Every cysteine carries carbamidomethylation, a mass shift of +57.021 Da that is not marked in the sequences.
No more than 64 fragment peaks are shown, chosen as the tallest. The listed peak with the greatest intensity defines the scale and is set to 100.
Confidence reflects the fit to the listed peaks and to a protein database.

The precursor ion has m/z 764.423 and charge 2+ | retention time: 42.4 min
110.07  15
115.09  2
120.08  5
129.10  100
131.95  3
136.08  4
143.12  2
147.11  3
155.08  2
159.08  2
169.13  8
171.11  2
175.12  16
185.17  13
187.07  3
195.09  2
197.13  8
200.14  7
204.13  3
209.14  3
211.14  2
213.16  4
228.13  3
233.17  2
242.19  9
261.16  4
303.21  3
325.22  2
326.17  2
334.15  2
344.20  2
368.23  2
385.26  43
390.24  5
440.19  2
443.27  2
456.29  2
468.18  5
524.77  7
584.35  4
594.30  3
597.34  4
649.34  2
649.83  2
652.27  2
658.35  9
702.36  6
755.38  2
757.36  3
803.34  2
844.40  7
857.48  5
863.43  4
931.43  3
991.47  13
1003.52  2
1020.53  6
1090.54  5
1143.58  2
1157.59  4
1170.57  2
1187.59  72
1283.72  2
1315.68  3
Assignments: 1187.59 = y10, 385.26 = y3, 175.12 = y1, 991.47 = y8, 185.17 = a2, 658.35 = y11++, 242.19 = LK internal, 169.13 = PV-CO internal, 197.13 = PV internal, 844.40 = y7, 1090.54 = y9, 120.08 = F immonium, 597.34 = y5, 213.16 = b2, 1315.68 = y11, 594.30 = y10++, 757.36 = y6, 344.20 = PVF internal, 649.83 = y11-NH3++, 1143.58 = b10, 1170.57 = y10-NH3, 325.22 = KPV internal, 649.34 = y11-H2O++, 211.14 = PI internal, 326.17 = DPI internal, 368.23 = y3-NH3
Matches: {"VLKPVFSCPDPIR": "99%"}
Modifications: only the fixed ones | Calculated mass: 1526.8279 Da | Matched intensity: 51% | Cleavages seen: 9 of 12 | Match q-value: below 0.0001 | Measured neutral mass: 1526.831 Da | Order not shown by the fragments: V1-L2, P9-D10, P11-I12

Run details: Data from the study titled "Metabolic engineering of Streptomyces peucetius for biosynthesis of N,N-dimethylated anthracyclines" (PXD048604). This one is from Streptomyces peucetius subsp. caesius. Peptides were produced with trypsin as the protease. The instrument in this experiment was Q Exactive HF; ions were fragmented by HCD.